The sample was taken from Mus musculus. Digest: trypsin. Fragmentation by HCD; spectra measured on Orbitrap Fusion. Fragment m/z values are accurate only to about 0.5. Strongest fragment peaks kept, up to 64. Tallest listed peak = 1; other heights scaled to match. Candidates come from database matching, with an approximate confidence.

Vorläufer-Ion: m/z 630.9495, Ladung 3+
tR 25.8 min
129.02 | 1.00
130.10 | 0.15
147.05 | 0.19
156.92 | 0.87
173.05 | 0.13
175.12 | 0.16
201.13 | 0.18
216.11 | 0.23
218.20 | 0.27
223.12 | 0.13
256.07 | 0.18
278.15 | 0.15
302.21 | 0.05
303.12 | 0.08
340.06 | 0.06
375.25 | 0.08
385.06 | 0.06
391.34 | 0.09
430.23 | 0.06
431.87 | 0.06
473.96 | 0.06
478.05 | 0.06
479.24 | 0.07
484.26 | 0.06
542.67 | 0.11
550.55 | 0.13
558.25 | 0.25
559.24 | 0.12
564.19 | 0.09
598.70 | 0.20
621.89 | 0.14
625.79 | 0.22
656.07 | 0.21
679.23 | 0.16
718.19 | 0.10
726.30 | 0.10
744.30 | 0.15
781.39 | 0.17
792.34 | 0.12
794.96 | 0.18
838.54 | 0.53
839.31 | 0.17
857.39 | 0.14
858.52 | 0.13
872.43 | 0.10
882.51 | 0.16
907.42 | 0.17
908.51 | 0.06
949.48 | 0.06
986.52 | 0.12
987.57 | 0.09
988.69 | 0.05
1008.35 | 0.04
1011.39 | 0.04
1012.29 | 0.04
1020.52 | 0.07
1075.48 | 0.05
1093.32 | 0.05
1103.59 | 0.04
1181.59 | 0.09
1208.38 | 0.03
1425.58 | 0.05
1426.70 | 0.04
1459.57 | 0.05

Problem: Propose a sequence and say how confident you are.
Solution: SKSYDEGLDDYREDAK - 99%

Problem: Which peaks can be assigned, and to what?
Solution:
| m/z | ion |
|---|---|
| 129.02 | y1-H2O |
| 147.05 | y1 |
| 201.13 | y2-NH3 |
| 216.11 | b2 |
| 218.20 | y2 |
| 303.12 | b3 |
| 391.34 | y6++ |
| 564.19 | b5-NH3 |
| 656.07 | y11++ |
| 781.39 | y6 |
| 794.96 | y13++ |
| 838.54 | y14++ |
| 1011.39 | y8 |
| 1093.32 | b10-NH3 |
| 1181.59 | y10 |
| 1425.58 | y12 |
| 1426.70 | y12 isotope |

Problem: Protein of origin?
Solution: Rho GTPase-activating protein 21 (Arhgap21, Q6DFV3), residues 873 to 888.

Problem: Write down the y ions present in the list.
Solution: y1, y2, y6, y8, y10, y11, y12, y13 and y14.

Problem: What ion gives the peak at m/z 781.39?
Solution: The peak at m/z 781.39 is assigned to y6, which represents the last 6 residues (YREDAK), charge 1+.